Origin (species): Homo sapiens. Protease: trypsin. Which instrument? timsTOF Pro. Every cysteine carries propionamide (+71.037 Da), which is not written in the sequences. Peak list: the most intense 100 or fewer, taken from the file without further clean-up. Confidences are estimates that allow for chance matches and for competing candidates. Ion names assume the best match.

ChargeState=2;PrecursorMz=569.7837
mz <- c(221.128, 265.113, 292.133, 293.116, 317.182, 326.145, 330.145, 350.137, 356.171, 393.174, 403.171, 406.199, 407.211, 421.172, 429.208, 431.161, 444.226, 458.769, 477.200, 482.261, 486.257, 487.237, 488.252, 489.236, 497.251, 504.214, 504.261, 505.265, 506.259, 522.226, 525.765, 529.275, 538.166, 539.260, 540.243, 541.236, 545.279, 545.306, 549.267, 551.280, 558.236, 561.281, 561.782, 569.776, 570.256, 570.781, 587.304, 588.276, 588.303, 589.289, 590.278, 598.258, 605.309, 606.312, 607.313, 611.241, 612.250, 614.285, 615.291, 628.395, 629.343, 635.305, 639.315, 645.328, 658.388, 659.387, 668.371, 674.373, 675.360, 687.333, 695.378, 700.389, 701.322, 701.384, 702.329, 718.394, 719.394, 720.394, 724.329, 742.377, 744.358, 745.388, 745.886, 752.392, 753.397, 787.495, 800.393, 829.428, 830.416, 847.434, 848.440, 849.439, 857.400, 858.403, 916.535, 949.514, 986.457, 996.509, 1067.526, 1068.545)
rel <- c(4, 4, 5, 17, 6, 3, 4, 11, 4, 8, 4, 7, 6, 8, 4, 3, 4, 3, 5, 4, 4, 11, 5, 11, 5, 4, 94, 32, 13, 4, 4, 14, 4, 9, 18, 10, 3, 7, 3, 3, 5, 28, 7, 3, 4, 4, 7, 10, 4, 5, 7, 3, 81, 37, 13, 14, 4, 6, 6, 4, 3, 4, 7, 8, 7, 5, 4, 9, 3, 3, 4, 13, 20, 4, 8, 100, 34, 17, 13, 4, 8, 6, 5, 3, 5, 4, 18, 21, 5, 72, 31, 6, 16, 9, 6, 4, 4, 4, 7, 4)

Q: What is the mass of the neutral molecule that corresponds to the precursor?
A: 1137.553 Da, found by subtracting 1.00728 from the m/z and multiplying the difference by 2.

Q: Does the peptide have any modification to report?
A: No reportable modification.

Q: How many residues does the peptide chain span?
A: Its length is 10 residues.

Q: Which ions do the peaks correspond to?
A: b3 292.133 | int. YE 293.116 | int. GYE 350.137 | int. YEL 406.199 | y3 407.211 | b4 421.172 | y4-H2O 486.257 | y4-NH3 487.237 | y4 504.261 | y4 iso1 505.265 | precursor-NH3^2+ 561.281 | precursor-NH3^2+ iso1 561.782 | y5-H2O 587.304 | y5-NH3 588.276 | y5-H2O iso1 588.303 | y5 605.309 | y5 iso1 606.312 | a6 607.313 | b6 635.305 | y6-H2O 700.389 | y6 718.394 | y6 iso1 719.394 | y6 iso2 720.394 | y7-H2O 829.428 | y7-NH3 830.416 | y7 847.434 | y7 iso1 848.440 | y7 iso2 849.439 | y9 1067.526

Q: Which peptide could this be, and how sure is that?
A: AGYELTPTMR
Match confidence: 99%

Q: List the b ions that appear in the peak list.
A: b3, b4 and b6.

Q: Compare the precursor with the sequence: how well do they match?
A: The error is +3.5 ppm relative to the theoretical m/z of 569.7817.

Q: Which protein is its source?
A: Vacuolar protein sorting-associated protein 26B (VPS26B, Q4G0F5), residues 251 to 260.

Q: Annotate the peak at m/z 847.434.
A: m/z 847.434, ion y7, the last 7 residues (ELTPTMR), charge 1+.